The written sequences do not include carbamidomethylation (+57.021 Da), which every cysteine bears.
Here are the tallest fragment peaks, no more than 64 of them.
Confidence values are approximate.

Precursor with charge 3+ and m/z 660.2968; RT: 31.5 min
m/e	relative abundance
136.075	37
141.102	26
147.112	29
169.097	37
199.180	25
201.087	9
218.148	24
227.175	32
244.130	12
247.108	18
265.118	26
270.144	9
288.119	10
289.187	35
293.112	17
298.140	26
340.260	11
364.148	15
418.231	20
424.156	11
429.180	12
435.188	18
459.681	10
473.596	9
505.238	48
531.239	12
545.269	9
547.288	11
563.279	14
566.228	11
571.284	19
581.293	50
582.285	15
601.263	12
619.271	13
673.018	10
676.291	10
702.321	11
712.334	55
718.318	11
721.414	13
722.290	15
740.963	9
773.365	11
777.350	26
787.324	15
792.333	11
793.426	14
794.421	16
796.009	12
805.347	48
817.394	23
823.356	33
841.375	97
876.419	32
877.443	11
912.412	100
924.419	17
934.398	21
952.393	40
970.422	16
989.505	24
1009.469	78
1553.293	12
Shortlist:
1. EYDKTGEFPAEMYEAAK	confident, 99%
Modifications: none | Chemical formula: C88H127N19O31S | Mass error: +1.0 ppm | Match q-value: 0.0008 | Protein: Acyl-CoA dehydrogenase, C-terminal domain protein (HMP0721_1528, E6MHP3) | Taxon: Pseudoramibacter alactolyticus
Ion assignments: 136.075 is immonium Y | 141.102 is int PA-CO | 147.112 is y1+ | 169.097 is int PA | 201.087 is int AE | 218.148 is y2+ | 244.130 is int DK | 265.118 is a2+ | 288.119 is int TGE | 289.187 is y3+ | 293.112 is b2+ | 298.140 is int PAE | 364.148 is int YEA | 418.231 is y4+ | 424.156 is int EMY | 429.180 is int PAEM | 435.188 is int TGEF | 505.238 is y9++ | 563.279 is y5-H2O+ | 581.293 is y5+ | 619.271 is b5-H2O+ | 676.291 is b6-H2O+ | 712.334 is y6+ | 805.347 is b7-H2O+ | 823.356 is b7+ | 841.375 is y7+ | 912.412 is y8+ | 952.393 is b8-H2O+ | 970.422 is b8+ | 1009.469 is y9+

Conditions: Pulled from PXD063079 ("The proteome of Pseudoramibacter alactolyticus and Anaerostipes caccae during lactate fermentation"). Organisms in this study: Anaerostipes caccae and Pseudoramibacter alactolyticus. Mid-exponential cell pellets lysed by bead beating in deoxycholate/B-PER, TCA precipitation, reduction/alkylation, trypsin digestion, C18 tip cleanup; label-free nanoLC-MS/MS on Q Exactive, C18, positive mode, Top10 DDA. The sample: material: cells; time: mid-exponential phase. Cleaved with trypsin. Note that the data were acquired on Q Exactive with HCD fragmentation.